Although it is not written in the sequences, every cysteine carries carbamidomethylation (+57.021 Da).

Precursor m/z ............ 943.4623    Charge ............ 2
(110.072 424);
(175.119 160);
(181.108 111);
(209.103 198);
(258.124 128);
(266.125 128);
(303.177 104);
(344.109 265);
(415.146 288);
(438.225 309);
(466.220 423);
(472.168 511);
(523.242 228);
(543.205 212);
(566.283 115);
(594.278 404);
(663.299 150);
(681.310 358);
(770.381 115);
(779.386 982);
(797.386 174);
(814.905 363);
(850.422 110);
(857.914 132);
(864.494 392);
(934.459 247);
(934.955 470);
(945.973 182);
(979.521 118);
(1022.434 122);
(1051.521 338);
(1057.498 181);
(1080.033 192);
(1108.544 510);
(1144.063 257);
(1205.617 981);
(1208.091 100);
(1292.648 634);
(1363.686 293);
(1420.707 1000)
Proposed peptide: WAAHGASPEDFSLTLGAR [confident]
Mods: none
Elemental formula: C84H124N24O26
Calculated monoisotopic mass: 1884.9119 Da
Backbone bonds with an ion: 11 of 17
Taxon: Homo sapiens
Precursor neutral mass: 1884.910 Da
Fragment annotation:
* 175.119 = y1
* 303.177 = y3
* 864.494 = y8
* 979.521 = y9
* 1205.617 = y11
* 1292.648 = y12
* 1363.686 = y13
* 1420.707 = y14
* 779.386 = y15²⁺
* 814.905 = y16²⁺
* 850.422 = y17²⁺
* 258.124 = b2
* 466.220 = b4
* 523.242 = b5
* 594.278 = b6
* 681.310 = b7
* 1022.434 = b10
* 770.381 = y15-H2O²⁺
* 663.299 = b7-H2O
* 438.225 = a4
* 566.283 = a6
* 934.459 = precursor-H2O²⁺
* 934.955 = precursor-NH3²⁺
* 181.108 = internal AH-CO
* 209.103 = internal AH
* 266.125 = internal AHG
* 110.072 = immonium H

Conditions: Organism(s): Homo sapiens. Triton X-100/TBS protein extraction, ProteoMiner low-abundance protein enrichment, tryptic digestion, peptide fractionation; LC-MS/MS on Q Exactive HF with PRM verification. Sample conditions: material: kidney tissue; method: LC-MS/MS, Q Exactive HF. Proteins were cut into peptides with trypsin. Fragmentation technique: HCD.